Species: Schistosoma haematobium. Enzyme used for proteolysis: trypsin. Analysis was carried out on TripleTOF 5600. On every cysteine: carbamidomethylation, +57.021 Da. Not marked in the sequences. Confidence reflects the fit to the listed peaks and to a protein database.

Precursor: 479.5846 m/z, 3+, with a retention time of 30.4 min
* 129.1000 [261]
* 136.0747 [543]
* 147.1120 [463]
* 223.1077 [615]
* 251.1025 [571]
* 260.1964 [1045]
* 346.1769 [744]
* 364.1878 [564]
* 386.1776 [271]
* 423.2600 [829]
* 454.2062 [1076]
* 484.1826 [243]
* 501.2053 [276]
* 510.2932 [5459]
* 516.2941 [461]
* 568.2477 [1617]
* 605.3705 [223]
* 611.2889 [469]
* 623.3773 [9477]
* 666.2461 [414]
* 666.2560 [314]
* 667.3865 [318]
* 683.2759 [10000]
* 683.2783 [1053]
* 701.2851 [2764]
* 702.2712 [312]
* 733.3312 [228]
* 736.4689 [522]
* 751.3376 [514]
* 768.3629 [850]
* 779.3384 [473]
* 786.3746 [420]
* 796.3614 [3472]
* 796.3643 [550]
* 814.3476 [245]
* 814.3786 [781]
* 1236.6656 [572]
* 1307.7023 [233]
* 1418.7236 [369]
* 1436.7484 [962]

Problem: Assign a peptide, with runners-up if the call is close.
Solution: EADRNDIISYLK
Estimated confidence: 0.99

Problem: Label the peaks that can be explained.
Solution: 136.0747 imm. Y; 147.1120 y1; 223.1077 internal-SY-CO; 251.1025 internal-SY; 260.1964 y2; 346.1769 internal-ISY-H2O; 364.1878 internal-ISY; 386.1776 internal-DRN; 423.2600 y3; 454.2062 b4-H2O; 501.2053 internal-DRND; 510.2932 y4; 568.2477 b5-H2O; 605.3705 y5-H2O; 623.3773 y5; 683.2759 b6-H2O; 701.2851 b6; 736.4689 y6; 786.3746 a7; 796.3614 b7-H2O; 814.3786 b7; 1236.6656 y10; 1307.7023 y11; 1436.7484 parent

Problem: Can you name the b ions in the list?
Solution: b6 and b7.

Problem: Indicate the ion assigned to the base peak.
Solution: The ion b6-H2O accounts for m/z 683.2759: the first 6 residues (EADRND), charge 1+ after loss of water.

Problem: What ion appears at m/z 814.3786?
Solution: m/z 814.3786 is due to b7, that is, the first 7 residues (EADRNDI), charge 1+.